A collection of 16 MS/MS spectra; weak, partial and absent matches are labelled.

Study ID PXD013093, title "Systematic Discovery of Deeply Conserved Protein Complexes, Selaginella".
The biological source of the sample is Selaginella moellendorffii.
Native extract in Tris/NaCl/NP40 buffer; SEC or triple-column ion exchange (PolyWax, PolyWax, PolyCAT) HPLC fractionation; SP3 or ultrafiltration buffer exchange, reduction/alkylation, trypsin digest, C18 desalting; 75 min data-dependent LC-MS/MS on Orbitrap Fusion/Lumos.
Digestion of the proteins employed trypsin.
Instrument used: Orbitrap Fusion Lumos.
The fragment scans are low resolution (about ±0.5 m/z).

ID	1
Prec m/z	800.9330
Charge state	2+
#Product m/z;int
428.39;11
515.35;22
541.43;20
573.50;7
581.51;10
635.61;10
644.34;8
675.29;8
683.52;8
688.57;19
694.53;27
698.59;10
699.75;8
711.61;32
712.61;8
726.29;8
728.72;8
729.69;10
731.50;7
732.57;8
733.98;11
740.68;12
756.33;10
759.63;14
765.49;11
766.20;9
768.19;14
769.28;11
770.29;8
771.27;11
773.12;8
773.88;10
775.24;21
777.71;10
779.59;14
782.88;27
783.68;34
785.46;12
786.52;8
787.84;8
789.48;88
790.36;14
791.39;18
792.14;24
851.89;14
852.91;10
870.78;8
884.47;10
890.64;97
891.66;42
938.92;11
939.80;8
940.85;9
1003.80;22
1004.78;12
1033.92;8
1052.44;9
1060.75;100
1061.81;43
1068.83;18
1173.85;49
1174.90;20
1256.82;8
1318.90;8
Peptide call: ANEIIGITTDEVVAR
Match confidence: confident
Other possibilities: none close
Calculated mass: 1599.8468 Da
Assigned peaks: y5+ at 573.50, y6+ +D at 688.57, y7+ +T at 789.48, y8+ +T at 890.64, y9+ +I at 1003.80, y10+ +G at 1060.75, y11+ +I at 1173.85, b4+ at 428.39, b5+ +I at 541.43, b7+ +GI at 711.61, b12+ at 1256.82, b6-NH3+ at 581.51, b7-NH3+ at 694.53, precursor-H2O++ at 792.14, b7+ isotope at 712.61, y7+ isotope at 790.36, y8+ isotope at 891.66, y9+ isotope at 1004.78, y10+ isotope at 1061.81, y11+ isotope at 1174.90

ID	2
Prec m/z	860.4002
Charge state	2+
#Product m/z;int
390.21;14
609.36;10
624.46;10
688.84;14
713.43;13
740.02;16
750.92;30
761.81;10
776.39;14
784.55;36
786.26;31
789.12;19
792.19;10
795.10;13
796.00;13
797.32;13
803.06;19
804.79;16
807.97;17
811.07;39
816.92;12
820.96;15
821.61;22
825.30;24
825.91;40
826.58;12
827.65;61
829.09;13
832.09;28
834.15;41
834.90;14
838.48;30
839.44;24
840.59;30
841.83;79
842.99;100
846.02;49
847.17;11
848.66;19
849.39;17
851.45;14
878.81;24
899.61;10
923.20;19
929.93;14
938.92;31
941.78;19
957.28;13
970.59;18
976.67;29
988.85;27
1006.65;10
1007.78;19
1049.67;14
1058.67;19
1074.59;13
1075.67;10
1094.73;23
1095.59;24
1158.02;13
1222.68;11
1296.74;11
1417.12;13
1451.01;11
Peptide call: LQQQQSADGTSSANER
Match confidence: fairly confident
Other possibilities: none close
Calculated mass: 1718.7820 Da
Assigned peaks: y8+ at 821.61, y10+ +AD at 1007.78, y11+ +S at 1094.73, y12+ +Q at 1222.68, y14++ +QQ at 740.02, b6+ at 713.43, b7+ +A at 784.55, b8+ +D at 899.61, b5-NH3+ at 609.36, precursor-H2O++ at 851.45

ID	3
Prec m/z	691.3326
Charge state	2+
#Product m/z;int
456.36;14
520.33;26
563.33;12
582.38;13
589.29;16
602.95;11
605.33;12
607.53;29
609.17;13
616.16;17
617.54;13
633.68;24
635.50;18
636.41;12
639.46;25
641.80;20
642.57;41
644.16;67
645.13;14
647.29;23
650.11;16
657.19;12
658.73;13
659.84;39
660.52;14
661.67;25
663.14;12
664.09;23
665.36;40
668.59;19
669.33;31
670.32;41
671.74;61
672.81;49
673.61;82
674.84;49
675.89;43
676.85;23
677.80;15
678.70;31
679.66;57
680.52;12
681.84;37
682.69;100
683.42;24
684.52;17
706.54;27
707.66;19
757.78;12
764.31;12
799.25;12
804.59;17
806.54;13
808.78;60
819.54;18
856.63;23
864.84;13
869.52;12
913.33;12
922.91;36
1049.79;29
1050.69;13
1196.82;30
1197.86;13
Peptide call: GKFDDLADSAGSAK
Match confidence: confident
Other possibilities: none close
Calculated mass: 1380.6521 Da
Assigned peaks: y6+ at 520.33, y7+ +D at 635.50, y8+ +A at 706.54, y9+ +L at 819.54, y11+ +DD at 1049.79, y12+ +F at 1196.82, y13++ +K at 663.14, b5+ at 563.33, precursor-H2O++ at 682.69, y11+ isotope at 1050.69, y12+ isotope at 1197.86

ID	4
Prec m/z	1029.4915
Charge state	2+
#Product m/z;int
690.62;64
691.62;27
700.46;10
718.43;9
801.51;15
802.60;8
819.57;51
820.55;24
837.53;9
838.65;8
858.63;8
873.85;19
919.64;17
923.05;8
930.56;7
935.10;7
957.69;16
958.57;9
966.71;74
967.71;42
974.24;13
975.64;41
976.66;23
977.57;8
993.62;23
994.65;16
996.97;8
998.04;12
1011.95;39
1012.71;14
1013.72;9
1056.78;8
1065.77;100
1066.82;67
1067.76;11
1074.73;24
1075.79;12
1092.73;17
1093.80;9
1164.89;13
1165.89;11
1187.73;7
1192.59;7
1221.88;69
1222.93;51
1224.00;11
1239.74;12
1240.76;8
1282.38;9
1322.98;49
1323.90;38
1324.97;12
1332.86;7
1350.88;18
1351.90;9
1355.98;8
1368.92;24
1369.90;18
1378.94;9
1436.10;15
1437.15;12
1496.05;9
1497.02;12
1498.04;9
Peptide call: EM[+15.9949]DSGSLTGVVFEPFAEVK
Match confidence: fairly confident
Other possibilities: none close
Calculated mass: 2056.9663 Da
Assigned peaks: y6+ at 690.62, y8+ +FE at 966.71, y9+ +V at 1065.77, y10+ +V at 1164.89, y11+ +G at 1221.88, y12+ +T at 1322.98, y13+ +L at 1436.10, b8+ at 837.53, b10+ +GV at 993.62, b11+ +V at 1092.73, b12+ +F at 1239.74, b13+ +E at 1368.92, b7-H2O+ at 718.43, b10-H2O+ at 975.64, b11-H2O+ at 1074.73, b13-H2O+ at 1350.88, y7+ or b8-H2O+ at 819.57, y6+ isotope at 691.62, y8+ isotope at 967.71, b10-H2O+ isotope at 976.66, b10+ isotope at 994.65, y9+ isotope at 1066.82, b11-H2O+ isotope at 1075.79, b11+ isotope at 1093.80, y10+ isotope at 1165.89, y11+ isotope at 1222.93, b12+ isotope at 1240.76, y12+ isotope at 1323.90, b13-H2O+ isotope at 1351.90, b13+ isotope at 1369.90, y13+ isotope at 1437.15

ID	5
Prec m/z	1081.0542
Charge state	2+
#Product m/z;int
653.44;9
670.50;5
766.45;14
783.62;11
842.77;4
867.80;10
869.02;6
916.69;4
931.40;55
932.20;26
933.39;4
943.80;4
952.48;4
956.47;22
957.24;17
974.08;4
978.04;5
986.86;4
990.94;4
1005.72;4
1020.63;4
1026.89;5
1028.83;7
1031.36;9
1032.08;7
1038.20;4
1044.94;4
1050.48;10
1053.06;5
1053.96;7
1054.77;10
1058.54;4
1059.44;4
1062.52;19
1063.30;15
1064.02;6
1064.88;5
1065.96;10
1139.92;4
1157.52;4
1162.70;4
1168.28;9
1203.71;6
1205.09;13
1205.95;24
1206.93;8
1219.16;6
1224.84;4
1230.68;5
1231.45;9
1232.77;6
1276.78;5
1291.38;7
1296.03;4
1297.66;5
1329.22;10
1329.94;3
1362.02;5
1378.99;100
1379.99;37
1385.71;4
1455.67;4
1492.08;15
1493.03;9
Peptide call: IDNIDVIPNNESFLTLSEK
Match confidence: tentative
Other possibilities: none close
Assigned peaks: y12+ at 1378.99, y13+ +I at 1492.08, b6+ at 670.50, b7+ +I at 783.62, b6-NH3+ at 653.44, b7-NH3+ at 766.45, y12+ isotope at 1379.99, y13+ isotope at 1493.03

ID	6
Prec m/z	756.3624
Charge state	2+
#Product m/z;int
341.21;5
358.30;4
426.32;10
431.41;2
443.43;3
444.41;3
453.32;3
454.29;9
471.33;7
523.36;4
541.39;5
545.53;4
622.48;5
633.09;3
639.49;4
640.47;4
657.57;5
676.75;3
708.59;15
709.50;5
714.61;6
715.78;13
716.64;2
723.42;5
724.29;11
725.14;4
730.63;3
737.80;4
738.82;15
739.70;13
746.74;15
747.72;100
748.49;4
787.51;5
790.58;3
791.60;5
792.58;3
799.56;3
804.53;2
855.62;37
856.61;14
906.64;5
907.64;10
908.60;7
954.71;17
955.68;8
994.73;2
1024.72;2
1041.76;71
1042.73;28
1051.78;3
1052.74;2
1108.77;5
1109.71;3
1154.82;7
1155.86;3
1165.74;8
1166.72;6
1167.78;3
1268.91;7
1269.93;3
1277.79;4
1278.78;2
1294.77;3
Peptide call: QDNISVM[+15.9949]YNNVAK
Match confidence: confident
Other possibilities: none close
Calculated mass: 1510.7086 Da
Assigned peaks: y4+ at 431.41, y5+ +N at 545.53, y6+ +Y at 708.59, y7+ +M[+15.9949] at 855.62, y8+ +V at 954.71, y9+ +S at 1041.76, y10+ +I at 1154.82, y11+ +N at 1268.91, b3+ +QDN at 358.30, b4+ +I at 471.33, b6+ +SV at 657.57, b7+ +M[+15.9949] at 804.53, b11+ at 1294.77, y9-NH3+ at 1024.72, b4-H2O+ at 453.32, b4-NH3+ at 454.29, b5-NH3+ at 541.39, b6-H2O+ at 639.49, b7-NH3+ at 787.51, b11-NH3+ at 1277.79, a4+ at 443.43, precursor-H2O++ at 747.72, y6+ isotope at 709.50, y7+ isotope at 856.61, y8+ isotope at 955.68, y9+ isotope at 1042.73, y10+ isotope at 1155.86, y11+ isotope at 1269.93, b11-NH3+ isotope at 1278.78

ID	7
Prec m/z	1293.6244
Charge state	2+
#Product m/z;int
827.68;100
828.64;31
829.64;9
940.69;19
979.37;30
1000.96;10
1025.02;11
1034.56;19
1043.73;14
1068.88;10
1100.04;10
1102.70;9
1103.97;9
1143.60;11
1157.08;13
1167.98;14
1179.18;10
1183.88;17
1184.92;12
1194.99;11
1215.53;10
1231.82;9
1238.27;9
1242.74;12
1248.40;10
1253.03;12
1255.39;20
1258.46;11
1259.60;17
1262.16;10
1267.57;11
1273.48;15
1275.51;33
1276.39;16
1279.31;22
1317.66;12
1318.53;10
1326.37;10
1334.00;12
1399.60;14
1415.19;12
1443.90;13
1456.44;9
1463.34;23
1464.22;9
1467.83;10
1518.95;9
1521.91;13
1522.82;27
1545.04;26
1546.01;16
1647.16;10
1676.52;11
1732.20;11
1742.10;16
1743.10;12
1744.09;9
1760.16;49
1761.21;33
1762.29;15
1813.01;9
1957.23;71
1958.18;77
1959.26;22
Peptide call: SSVDIQPEWTM[+15.9949]LDQIPFTTFSK
Match confidence: fairly confident
Other possibilities: none close
Calculated mass: 2585.2360 Da
Assigned peaks: y7+ at 827.68, y8+ +I at 940.69, y9+ +Q at 1068.88, y10+ +D at 1183.88, y12+ +M[+15.9949]L at 1443.90, y13+ +T at 1545.04, y16+ +PEW at 1957.23, y16++ at 979.37, y18++ +IQ at 1100.04, b13+ at 1518.95, b15+ +QI at 1760.16, b15-H2O+ at 1742.10, y7+ isotope at 828.64, y10+ isotope at 1184.92, y13+ isotope at 1546.01, b15-H2O+ isotope at 1743.10, b15+ isotope at 1761.21, y16+ isotope at 1958.18

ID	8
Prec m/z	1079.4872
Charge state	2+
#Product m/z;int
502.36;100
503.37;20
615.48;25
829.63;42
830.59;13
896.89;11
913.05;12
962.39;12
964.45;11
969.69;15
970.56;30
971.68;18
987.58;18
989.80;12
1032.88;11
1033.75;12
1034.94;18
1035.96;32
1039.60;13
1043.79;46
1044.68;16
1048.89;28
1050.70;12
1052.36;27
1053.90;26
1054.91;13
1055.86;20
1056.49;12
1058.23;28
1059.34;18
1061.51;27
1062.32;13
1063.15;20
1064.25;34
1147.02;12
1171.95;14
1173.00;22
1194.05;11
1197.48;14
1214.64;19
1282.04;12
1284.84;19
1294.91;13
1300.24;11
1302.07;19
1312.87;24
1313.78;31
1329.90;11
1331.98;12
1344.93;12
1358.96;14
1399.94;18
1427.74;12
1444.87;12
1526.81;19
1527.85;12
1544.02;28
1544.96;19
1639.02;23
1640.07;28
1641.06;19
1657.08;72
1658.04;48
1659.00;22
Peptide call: QEQEEDDIQDVDVIPEEK
Match confidence: fairly confident
Other possibilities: none close
Calculated mass: 2156.9597 Da
Assigned peaks: y4+ at 502.36, y5+ +I at 615.48, y7+ +DV at 829.63, y9+ +DV at 1043.79, y10+ +Q at 1171.95, y11+ +I at 1284.84, y12+ +D at 1399.94, b8+ at 987.58, b11+ +QDV at 1329.90, b12+ +D at 1444.87, b13+ +V at 1544.02, b14+ +I at 1657.08, b8-H2O+ at 969.69, b8-NH3+ at 970.56, b12-NH3+ at 1427.74, b13-NH3+ at 1526.81, b14-H2O+ at 1639.02, y4+ isotope at 503.37, y7+ isotope at 830.59, b8-NH3+ isotope at 971.68, y9+ isotope at 1044.68, b13-NH3+ isotope at 1527.85, b13+ isotope at 1544.96, b14+ isotope at 1658.04

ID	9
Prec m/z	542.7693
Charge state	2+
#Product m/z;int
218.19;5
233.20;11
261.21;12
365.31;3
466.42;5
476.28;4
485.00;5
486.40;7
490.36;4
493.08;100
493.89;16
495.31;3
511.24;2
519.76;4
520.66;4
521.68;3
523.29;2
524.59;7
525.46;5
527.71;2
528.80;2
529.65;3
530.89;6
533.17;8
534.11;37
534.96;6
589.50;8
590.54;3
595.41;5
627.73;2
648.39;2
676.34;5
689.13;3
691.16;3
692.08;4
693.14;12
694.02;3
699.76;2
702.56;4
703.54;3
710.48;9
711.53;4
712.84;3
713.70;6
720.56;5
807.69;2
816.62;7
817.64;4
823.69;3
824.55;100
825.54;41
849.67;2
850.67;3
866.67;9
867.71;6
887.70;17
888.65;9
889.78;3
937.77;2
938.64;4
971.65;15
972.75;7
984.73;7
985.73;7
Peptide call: IFNDETFAK
Match confidence: confident
Other possibilities: none close
Calculated mass: 1083.5237 Da
Assigned peaks: y2+ +AK at 218.19, y3+ +F at 365.31, y4+ +T at 466.42, y5+ +E at 595.41, y6+ +D at 710.48, y7+ +N at 824.55, y8+ +F at 971.65, b2+ +IF at 261.21, b4+ +ND at 490.36, b6+ +ET at 720.56, b8+ +FA at 938.64, b6-H2O+ at 702.56, a2+ at 233.20, precursor-H2O++ at 534.11, y6+ isotope at 711.53, y7+ isotope at 825.54, y8+ isotope at 972.75

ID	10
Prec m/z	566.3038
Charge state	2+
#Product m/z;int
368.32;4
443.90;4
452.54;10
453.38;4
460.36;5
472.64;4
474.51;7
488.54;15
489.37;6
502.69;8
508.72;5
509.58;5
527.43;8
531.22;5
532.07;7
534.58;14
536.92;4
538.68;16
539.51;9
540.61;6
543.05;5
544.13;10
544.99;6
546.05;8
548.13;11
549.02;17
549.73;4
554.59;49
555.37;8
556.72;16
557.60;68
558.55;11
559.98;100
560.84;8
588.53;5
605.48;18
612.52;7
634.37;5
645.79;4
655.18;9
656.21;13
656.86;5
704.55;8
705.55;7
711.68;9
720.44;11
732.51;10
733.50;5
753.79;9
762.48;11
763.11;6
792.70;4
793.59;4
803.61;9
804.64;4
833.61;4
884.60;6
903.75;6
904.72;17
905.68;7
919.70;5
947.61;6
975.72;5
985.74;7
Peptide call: ALNEVASSNVK
Match confidence: confident
Other possibilities: none close
Calculated mass: 1130.5932 Da
Assigned peaks: y5+ at 534.58, y6+ +A at 605.48, y7+ +V at 704.55, y8+ +E at 833.61, y9+ +N at 947.61, b5+ at 527.43, b10+ at 985.74, y6-NH3+ at 588.53, precursor-H2O++ at 557.60

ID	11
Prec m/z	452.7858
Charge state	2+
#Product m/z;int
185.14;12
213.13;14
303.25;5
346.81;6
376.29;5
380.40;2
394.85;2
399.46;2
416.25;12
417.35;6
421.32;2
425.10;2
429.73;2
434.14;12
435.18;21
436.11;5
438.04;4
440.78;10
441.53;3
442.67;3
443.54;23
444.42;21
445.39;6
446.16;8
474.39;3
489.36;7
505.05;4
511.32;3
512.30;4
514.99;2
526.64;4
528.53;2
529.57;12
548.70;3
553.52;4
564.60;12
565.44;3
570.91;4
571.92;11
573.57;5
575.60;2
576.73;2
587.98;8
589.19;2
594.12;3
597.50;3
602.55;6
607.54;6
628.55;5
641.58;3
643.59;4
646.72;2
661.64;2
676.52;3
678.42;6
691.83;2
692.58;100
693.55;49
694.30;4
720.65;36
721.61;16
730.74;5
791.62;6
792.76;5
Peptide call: LVYLLQR
Match confidence: confident
Other possibilities: none close
Calculated mass: 903.5542 Da
Assigned peaks: y2+ +QR at 303.25, y3+ +L at 416.25, y4+ +L at 529.57, y5+ +Y at 692.58, y6+ +V at 791.62, b2+ +LV at 213.13, b3+ +Y at 376.29, b4+ +L at 489.36, b5+ +L at 602.55, a2+ at 185.14, y5+ isotope at 693.55

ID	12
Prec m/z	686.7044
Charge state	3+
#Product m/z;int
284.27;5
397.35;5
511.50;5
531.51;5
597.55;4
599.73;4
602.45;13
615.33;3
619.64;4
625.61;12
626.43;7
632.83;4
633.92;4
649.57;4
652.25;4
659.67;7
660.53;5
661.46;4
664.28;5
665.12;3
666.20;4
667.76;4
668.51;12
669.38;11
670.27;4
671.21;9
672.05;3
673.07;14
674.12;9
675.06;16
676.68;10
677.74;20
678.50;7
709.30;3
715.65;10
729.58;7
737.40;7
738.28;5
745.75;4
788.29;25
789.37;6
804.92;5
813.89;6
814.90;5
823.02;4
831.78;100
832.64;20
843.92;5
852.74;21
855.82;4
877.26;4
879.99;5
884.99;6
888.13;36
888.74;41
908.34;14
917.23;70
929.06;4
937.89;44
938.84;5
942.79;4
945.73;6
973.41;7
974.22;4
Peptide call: LAVISTDPFMESVSAIHIK
Match confidence: fairly confident
Other possibilities: none close
Calculated mass: 2057.0867 Da
Assigned peaks: y6+ at 668.51, y13++ at 737.40, y14++ +T at 788.29, y16++ +IS at 888.13, y17++ +V at 937.89, y17+++ at 625.61, b3+ +LAV at 284.27, b16++ or y15++ at 831.78

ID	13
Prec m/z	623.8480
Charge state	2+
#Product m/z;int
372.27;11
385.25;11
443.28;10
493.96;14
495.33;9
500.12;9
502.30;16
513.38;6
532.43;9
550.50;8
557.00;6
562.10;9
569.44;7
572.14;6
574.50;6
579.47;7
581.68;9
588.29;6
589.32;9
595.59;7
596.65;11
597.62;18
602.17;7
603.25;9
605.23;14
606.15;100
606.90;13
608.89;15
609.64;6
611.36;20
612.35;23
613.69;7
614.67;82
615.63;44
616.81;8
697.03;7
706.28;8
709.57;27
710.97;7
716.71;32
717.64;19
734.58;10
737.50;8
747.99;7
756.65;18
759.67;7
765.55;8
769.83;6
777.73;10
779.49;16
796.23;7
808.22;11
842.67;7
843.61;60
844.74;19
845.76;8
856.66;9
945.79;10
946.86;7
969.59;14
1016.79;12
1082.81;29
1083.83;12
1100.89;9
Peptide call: ETATQTIELIK
Match confidence: confident
Other possibilities: none close
Calculated mass: 1245.6816 Da
Assigned peaks: y5+ at 615.63, y6+ +T at 716.71, y7+ +Q at 844.74, y8+ +T at 945.79, y9+ +A at 1016.79, y5-H2O+ at 597.62, b5-H2O+ at 513.38, b8-H2O+ at 856.66, b9-H2O+ at 969.59, b10-H2O+ at 1082.81, b10+ or y10-NH3+ at 1100.89, precursor-H2O++ at 614.67, y5+ isotope at 616.81, y6+ isotope at 717.64, y7+ isotope at 845.76, y8+ isotope at 946.86, b10-H2O+ isotope at 1083.83

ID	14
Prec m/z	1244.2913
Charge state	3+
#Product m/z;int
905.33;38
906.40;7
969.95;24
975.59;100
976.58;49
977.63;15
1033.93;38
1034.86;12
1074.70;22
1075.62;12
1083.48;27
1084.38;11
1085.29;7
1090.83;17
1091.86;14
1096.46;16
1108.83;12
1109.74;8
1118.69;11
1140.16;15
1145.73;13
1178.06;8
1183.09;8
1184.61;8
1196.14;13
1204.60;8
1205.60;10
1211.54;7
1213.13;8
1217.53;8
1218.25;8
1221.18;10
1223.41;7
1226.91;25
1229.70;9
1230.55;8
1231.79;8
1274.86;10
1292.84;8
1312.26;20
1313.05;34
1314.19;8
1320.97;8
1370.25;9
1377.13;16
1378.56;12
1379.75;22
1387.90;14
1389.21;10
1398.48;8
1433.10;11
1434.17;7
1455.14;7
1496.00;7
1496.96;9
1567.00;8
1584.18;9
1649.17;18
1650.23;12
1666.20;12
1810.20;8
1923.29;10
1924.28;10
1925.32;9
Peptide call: LSVPVEELLQSGNEAVQEPQPVLEAVPEDSEEAAK
Match confidence: fairly confident
Other possibilities: none close
Calculated mass: 3729.8473 Da
Assigned peaks: y9+ at 975.59, y10+ +V at 1074.70, y11+ +A at 1145.73, y12+ +E at 1274.86, y13+ +L at 1387.90, y17++ at 905.33, y18++ +E at 969.95, y19++ +Q at 1033.93, y20++ +V at 1083.48, y21++ +A at 1118.69, y25++ at 1312.26, y27++ +LQ at 1433.10, b10+ at 1108.83, b14+ at 1496.00, b15+ +A at 1567.00, b18+ +VQE at 1923.29, b10-H2O+ at 1090.83, y9+ isotope at 976.58, y10+ isotope at 1075.62, b10-H2O+ isotope at 1091.86, b10+ isotope at 1109.74, b18+ isotope at 1924.28

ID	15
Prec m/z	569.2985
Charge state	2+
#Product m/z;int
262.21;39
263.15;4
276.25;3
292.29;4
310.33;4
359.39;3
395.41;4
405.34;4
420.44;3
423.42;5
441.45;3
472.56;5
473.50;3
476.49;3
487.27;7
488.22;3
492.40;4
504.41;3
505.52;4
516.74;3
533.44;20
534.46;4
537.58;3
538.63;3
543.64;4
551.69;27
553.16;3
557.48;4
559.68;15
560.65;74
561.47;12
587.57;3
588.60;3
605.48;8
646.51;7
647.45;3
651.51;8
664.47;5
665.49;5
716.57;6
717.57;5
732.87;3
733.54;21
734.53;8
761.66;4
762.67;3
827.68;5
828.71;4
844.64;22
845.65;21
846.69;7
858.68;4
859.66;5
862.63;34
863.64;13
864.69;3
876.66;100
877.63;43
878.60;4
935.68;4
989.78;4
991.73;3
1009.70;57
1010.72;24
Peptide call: KFESLGVDSR
Match confidence: confident
Other possibilities: none close
Calculated mass: 1136.5826 Da
Assigned peaks: y2+ +SR at 262.21, y4+ +VD at 476.49, y5+ +G at 533.44, y6+ +L at 646.51, y7+ +S at 733.54, y8+ +E at 862.63, y9+ +F at 1009.70, b2+ +KF at 276.25, b3+ +E at 405.34, b4+ +S at 492.40, b5+ +L at 605.48, b7+ +GV at 761.66, b8+ +D at 876.66, y7-NH3+ at 716.57, y8-H2O+ at 844.64, b8-NH3+ at 859.66, precursor-H2O++ at 560.65, y5+ isotope at 534.46, y6+ isotope at 647.45, y7+ isotope at 734.53, y8+ isotope at 863.64, b8+ isotope at 877.63, y9+ isotope at 1010.72

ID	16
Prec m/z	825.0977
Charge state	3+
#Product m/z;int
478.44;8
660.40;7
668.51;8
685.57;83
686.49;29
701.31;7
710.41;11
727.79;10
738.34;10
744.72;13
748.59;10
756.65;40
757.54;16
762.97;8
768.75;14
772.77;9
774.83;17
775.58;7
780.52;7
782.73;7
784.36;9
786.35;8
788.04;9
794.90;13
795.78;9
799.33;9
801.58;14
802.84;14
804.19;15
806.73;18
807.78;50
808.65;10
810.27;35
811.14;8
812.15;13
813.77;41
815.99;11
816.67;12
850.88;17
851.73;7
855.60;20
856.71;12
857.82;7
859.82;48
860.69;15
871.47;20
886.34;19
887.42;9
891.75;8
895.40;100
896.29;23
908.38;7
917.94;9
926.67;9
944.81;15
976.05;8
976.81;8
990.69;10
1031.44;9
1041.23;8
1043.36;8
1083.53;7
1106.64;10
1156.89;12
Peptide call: KVDLYDNGMVAIVEAVAPELGNR
Match confidence: fairly confident
Other possibilities: none close
Calculated mass: 2472.2683 Da
Assigned peaks: y6+ at 685.57, y7+ +A at 756.65, y8+ +V at 855.60, y9+ +A at 926.67, y16++ at 813.77, b12++ at 660.40, b14++ +VE at 774.83, b15++ +A at 810.27, b16++ +V at 859.82, b17++ +A at 895.40, y6-NH3+ at 668.51, y6+ isotope at 686.49, y7+ isotope at 757.54, y8+ isotope at 856.71